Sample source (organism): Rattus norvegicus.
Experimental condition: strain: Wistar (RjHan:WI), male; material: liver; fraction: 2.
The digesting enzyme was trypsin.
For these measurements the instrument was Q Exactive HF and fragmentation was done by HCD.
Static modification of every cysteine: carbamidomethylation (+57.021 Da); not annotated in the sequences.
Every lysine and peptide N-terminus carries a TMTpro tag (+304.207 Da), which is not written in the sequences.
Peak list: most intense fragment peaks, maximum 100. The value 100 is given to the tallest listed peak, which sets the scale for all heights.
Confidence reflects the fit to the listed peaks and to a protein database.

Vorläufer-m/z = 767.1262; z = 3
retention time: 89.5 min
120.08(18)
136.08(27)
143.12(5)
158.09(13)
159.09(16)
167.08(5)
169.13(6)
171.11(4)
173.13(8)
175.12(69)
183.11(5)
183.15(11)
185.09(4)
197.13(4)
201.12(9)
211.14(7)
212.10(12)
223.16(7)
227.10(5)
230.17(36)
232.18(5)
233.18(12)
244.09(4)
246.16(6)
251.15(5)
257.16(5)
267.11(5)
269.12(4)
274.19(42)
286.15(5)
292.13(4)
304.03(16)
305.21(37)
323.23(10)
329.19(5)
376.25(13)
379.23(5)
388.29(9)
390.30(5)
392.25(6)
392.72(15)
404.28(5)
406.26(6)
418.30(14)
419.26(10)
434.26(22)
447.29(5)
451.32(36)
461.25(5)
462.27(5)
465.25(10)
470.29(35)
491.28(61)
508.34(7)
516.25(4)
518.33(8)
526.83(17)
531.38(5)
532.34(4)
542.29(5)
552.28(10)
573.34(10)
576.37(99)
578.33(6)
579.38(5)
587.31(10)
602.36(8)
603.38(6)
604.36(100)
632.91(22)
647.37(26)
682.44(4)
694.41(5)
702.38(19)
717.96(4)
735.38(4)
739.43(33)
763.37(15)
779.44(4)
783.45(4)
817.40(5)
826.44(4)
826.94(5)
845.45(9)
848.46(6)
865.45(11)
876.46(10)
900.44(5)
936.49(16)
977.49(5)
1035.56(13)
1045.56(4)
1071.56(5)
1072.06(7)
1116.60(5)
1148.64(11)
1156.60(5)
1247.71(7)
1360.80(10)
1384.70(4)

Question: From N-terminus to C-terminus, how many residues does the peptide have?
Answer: 16 amino acid residues.

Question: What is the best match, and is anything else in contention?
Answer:
1) SKDIVLVAYGALGTQR (confidence 99%)

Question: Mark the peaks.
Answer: 175.12 -> y(1); 461.25 -> y(4); 865.45 -> y(8); 936.49 -> y(9); 1035.56 -> y(10); 1148.64 -> y(11); 1247.71 -> y(12); 1360.80 -> y(13); 392.25 -> b(1); 470.29 -> b(3)²⁺; 526.83 -> b(4)²⁺; 576.37 -> b(5)²⁺; 632.91 -> b(6)²⁺; 682.44 -> b(7)²⁺; 717.96 -> b(8)²⁺; 158.09 -> y(1)-NH3; 286.15 -> y(2)-NH3; 518.33 -> b(4)-NH3²⁺; 292.13 -> internal AYG; 136.08 -> immonium Y; 305.21 -> tag ion